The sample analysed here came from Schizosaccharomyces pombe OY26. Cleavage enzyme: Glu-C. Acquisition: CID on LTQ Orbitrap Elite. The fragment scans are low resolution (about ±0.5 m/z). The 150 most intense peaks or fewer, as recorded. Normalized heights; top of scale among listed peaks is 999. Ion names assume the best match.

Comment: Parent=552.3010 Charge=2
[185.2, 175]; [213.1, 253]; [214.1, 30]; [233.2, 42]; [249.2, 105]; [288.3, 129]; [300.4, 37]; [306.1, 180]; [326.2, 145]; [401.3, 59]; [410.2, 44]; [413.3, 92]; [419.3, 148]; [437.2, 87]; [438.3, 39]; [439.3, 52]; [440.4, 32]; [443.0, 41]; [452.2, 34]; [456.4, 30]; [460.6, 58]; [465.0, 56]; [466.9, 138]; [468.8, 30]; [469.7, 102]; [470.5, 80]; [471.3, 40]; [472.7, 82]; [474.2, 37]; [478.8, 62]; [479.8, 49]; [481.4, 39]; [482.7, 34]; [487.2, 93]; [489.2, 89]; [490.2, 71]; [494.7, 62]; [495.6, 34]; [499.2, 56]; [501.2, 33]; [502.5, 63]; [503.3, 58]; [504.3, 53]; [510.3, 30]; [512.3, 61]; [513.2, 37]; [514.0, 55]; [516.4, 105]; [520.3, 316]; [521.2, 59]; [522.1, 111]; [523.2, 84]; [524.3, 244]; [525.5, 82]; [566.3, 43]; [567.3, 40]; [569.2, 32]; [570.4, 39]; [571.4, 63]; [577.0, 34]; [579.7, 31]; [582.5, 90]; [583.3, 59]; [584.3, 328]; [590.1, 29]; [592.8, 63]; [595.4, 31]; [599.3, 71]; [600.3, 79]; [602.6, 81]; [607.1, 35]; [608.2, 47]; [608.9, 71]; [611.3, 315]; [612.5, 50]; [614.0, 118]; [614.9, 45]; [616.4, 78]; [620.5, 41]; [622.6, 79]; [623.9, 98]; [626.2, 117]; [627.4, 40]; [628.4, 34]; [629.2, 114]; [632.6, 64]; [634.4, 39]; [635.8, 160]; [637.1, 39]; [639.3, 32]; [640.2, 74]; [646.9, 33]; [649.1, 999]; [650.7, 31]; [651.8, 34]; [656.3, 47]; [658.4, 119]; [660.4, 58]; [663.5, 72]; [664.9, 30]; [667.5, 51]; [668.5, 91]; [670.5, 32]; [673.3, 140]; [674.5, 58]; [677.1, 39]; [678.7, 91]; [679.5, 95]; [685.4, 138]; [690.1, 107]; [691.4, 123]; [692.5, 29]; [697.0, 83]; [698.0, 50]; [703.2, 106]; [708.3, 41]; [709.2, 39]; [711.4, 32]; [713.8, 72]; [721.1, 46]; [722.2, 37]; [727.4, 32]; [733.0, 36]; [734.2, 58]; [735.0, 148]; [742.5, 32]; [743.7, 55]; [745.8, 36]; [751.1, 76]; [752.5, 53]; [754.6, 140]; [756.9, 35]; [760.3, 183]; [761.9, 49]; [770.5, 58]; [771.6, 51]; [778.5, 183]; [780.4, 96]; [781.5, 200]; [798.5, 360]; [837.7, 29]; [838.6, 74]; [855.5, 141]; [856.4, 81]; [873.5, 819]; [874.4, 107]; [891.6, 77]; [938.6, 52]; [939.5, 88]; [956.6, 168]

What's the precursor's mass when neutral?
With 1.00728 as the proton mass, (m/z − 1.00728) × 2 = 1102.587 Da.

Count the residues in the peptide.
11 amino acid residues.

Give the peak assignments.
798.5 b_8, 584.3 b_6, 520.3 y_5, 213.1 b_2, 781.5 b_8-NH3, 778.5 y_8, 306.1 y_3, 185.2 a_2, 956.6 b_10, 419.3 y_4, 326.2 b_3, 855.5 b_9, 685.4 b_7, 691.4 y_7, 249.2 y_2, 780.4 b_8-H2O, 413.3 b_4, 939.5 b_10-NH3, 856.4 b_9+i, 521.2 y_5+i, 938.6 b_10-H2O, 634.4 y_6, 692.5 y_7+i

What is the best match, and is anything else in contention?
IVLSGNTIGTE (99%)

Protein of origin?
Ran GTPase-activating protein 1 (rna1, P41391), residues 37 to 47.

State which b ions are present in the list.
b2, b3, b4, b6, b7, b8, b9 and b10.

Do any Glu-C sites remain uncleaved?
No site was missed.

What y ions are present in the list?
y2, y3, y4, y5, y6, y7 and y8.